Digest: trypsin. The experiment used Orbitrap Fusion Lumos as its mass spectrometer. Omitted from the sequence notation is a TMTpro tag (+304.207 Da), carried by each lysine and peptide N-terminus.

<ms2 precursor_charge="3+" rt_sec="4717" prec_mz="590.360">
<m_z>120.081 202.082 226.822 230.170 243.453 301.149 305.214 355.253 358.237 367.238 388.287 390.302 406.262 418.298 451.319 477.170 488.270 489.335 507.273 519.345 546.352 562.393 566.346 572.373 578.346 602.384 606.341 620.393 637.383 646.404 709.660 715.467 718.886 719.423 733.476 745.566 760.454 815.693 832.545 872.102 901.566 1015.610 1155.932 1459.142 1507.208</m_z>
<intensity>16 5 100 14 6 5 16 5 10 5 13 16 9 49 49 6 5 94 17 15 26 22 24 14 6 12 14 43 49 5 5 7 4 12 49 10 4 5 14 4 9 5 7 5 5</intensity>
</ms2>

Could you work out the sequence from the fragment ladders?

A neutral mass of 1768.058 Da follows from the precursor at m/z 590.360 with charge 3+.

y ions: C-terminus first, starting mass water plus a proton (19.018):
y1 451.319: +432.301 = K(+304.21)
y2 566.346: +115.027 = D
y3 637.383: +71.037 = A
Subtracting the last y ion from MH+: 1131.68 = a gap (residues unknown)

Start at 1.007 (a proton) and follow the b series from the N-terminus:
b1 418.298: +417.291 = L/I with the terminal +304.21
b2 519.345: +101.047 = T
b3 620.393: +101.048 = T
b4 733.476: +113.083 = L/I
b5 832.545: +99.069 = V

The complement of y 637.383 lies 300.14 from b 832.545: a gap (residues unknown)

Together the steps give LTTLV[gap 300.14]ADK, with each open stretch written as its mass. L stands for leucine or isoleucine, which have the same mass.

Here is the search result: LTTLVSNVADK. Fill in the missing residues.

300.14 Da is SNV, whose residues add up to 300.143.
Calculated mass 1768.059 Da; observed 1768.058 Da.

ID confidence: high
Peak identities:
mz,ion
451.32,y1
566.35,y2
637.38,y3
418.30,b1
519.35,b2
620.39,b3
733.48,b4
832.55,b5
719.42,y4-NH3
602.38,b3-H2O
715.47,b4-H2O
901.57,b6-H2O
1015.61,b7-H2O
390.30,a1
202.08,int(SN)
301.15,int(VSN)
305.21,whole tag